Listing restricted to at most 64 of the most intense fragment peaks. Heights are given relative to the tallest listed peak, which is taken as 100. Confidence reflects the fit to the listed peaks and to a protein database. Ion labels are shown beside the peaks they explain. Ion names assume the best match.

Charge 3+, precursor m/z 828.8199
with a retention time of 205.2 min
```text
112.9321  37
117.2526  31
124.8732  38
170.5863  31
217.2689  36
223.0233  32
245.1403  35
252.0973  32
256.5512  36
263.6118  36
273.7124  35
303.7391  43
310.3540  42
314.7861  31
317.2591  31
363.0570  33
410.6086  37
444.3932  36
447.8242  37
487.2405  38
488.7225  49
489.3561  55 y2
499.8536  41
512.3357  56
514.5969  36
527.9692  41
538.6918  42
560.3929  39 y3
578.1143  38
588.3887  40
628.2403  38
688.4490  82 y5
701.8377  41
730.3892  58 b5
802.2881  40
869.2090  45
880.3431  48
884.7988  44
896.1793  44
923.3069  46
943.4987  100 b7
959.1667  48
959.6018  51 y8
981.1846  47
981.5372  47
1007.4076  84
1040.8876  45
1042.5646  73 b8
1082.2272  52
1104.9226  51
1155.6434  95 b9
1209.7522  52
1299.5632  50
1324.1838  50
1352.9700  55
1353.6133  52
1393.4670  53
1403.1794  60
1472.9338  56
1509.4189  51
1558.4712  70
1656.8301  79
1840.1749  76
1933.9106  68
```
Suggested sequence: [TMT6plex]-TLDNGVNVIQLETAVGAAIK[TMT6plex] (90%)
Calculated mass: 2483.4365 Da; Error: +0.6 ppm; Intensity explained: 18%; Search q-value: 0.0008; Measured neutral mass: 2483.438 Da

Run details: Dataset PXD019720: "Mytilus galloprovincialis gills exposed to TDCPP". The specimen is from Mytilus galloprovincialis. Sample conditions: run type: fraction series; material: gills; mixed conditions: control, solvent control (acetone) and TDCPP 10 µg/L at 7 and 28 days; extract: high pH reversed-phase peptide fraction; fraction: fraction 6. Protein digestion was performed with trypsin. Tandem mass spectra were obtained on LTQ Orbitrap Elite.